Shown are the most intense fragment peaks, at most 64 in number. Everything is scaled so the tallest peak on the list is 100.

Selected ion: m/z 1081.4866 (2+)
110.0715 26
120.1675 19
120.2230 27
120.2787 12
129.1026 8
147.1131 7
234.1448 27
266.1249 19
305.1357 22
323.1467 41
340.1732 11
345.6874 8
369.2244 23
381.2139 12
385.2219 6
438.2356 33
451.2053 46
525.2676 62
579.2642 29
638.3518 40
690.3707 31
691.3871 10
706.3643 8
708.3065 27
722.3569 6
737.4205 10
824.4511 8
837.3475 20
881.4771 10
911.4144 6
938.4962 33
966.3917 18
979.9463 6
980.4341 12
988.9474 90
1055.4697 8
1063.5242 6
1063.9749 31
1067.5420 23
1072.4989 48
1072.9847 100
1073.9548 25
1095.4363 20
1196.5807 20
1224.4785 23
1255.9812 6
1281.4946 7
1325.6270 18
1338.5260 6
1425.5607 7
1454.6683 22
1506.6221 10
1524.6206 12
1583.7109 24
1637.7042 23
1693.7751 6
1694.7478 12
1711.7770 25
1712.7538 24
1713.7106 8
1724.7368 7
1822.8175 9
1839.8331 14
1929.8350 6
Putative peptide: GQHQQEEEEEGGSVLSGFSK [very high]
Modifications: none
Calculated monoisotopic mass: 2160.9560 Da
Bonds covered: 18 of 19
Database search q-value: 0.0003
Measured neutral mass: 2160.959 Da
Residues the ladder does not order: G1-Q2
Assigned peaks: y18(2+) at 988.9474, y5 at 525.2676, b4 at 451.2053, b3 at 323.1467, y6 at 638.3518, y4 at 438.2356, y10 at 938.4962, b5 at 579.2642, b6 at 708.3065, y2 at 234.1448, imm. H at 110.0715, y16 at 1711.7770, y15 at 1583.7109, y11 at 1067.5420, b10 at 1224.4785, b15 at 1637.7042, b3-H2O at 305.1357, y14 at 1454.6683, b7 at 837.3475, y12 at 1196.5807, b9 at 1095.4363, internal-QH at 266.1249, y13 at 1325.6270, b8 at 966.3917, y17 at 1839.8331, y18-NH3(2+) at 980.4341, y16-NH3 at 1694.7478, b14 at 1524.6206, y3 at 381.2139, y9 at 881.4771, y7 at 737.4205, b14-H2O at 1506.6221, y1-H2O at 129.1026, y8 at 824.4511, b16 at 1724.7368, b13 at 1425.5607, y1 at 147.1131, b11 at 1281.4946, b12 at 1338.5260, y18-H2O(2+) at 979.9463, y17-H2O(2+) at 911.4144

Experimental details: The protein sample was treated with trypsin for digestion. Data were collected with HCD fragmentation on Orbitrap Exploris 480.